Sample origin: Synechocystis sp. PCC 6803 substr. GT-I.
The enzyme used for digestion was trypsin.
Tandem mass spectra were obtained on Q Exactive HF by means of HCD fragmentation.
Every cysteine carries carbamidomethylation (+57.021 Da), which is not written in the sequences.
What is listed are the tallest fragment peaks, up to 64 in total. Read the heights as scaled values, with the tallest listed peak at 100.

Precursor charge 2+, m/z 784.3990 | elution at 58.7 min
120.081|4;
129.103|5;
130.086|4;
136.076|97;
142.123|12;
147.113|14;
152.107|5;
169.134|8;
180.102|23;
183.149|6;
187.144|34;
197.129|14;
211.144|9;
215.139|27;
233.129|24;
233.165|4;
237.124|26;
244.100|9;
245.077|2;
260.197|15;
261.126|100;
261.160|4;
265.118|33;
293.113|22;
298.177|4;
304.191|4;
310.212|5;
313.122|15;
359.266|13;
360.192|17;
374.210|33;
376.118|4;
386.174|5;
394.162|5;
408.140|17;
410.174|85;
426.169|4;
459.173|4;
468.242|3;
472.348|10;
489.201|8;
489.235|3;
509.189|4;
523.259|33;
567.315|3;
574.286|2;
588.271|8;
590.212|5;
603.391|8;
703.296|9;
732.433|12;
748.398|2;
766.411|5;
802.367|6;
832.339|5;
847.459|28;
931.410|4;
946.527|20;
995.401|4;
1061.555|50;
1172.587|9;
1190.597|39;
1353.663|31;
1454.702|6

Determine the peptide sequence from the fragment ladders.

The precursor at m/z 784.3990, charge 2+, has a neutral mass of 1566.783 Da.

y ions in order from the C-terminus, measured from water plus a proton (19.018):
y1 147.113: +128.095 = K
y2 260.197: +113.084 = L/I
y3 359.266: +99.069 = V
y4 472.348: +113.082 = L/I
y5 603.391: +131.043 = M
y6 732.433: +129.042 = E
y7 847.459: +115.026 = D
y8 946.527: +99.068 = V
y9 1061.555: +115.028 = D
y10 1190.597: +129.042 = E
y11 1353.663: +163.066 = Y
y12 1454.702: +101.039 = T
End of the y ladder to MH+: 113.09 = L/I

The peptide comes out as LTYEDVDEMLVLK, calculated mass 1566.785 Da. These steps cannot tell L from I.

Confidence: very high, 99%
Annotated peaks:
129.103	y1-H2O
130.086	y1-NH3
136.076	immonium Y
147.113	y1
187.144	a2
197.129	b2-H2O
215.139	b2
237.124	internal TY-CO
245.077	internal ED
260.197	y2
265.118	internal TY
293.113	internal YE
359.266	y3
360.192	b3-H2O
376.118	internal DEM
394.162	internal TYE
408.140	internal YED
459.173	internal EDVD
472.348	y4
489.201	internal DEML
489.235	b4-H2O
509.189	internal TYED
603.391	y5
732.433	y6
847.459	y7
946.527	y8
1061.555	y9
1172.587	y10-H2O
1190.597	y10
1353.663	y11
1454.702	y12